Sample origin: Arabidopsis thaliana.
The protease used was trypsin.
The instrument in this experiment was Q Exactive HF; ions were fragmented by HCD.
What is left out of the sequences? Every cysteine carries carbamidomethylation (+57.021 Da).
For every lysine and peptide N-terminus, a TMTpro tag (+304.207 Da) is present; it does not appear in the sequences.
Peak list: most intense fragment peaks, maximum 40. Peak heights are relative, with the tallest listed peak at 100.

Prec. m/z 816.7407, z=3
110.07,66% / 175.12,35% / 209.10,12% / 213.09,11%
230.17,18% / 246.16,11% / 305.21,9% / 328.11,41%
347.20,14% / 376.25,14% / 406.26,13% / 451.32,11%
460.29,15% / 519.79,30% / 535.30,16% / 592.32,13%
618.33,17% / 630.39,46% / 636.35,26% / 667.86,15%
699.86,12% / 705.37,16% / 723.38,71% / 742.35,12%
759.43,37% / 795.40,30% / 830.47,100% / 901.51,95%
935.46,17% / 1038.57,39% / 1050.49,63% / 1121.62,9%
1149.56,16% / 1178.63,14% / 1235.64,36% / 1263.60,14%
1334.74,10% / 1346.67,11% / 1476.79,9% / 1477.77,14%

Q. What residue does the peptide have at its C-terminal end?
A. It is arginine (R).

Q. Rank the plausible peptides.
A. TETSPDDVGGM(ox)HAAEGILTAR
Posterior probability: 0.99

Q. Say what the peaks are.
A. {"imm H": 110.07, "y1": 175.12, "internal HA": 209.10, "internal PD": 213.09, "y2": 246.16, "intact tag": 305.21, "internal PDD": 328.11, "y3": 347.20, "b1": 406.26, "y4": 460.29, "y10++": 519.79, "b2": 535.30, "y6": 630.39, "b3": 636.35, "y14-CH4SO++": 667.86, "y14++": 699.86, "b4-H2O": 705.37, "b4": 723.38, "y7": 759.43, "precursor-CH4SO+++": 795.40, "y8": 830.47, "y9": 901.51, "b6": 935.46, "y10": 1038.57, "b7": 1050.49, "b8": 1149.56, "y12-CH4SO": 1178.63, "y13-CH4SO": 1235.64, "b10": 1263.60}

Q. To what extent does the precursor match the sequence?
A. Expected m/z 816.7380; deviation +3.2 ppm.

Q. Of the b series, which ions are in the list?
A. b1, b2, b3, b4, b6, b7, b8 and b10.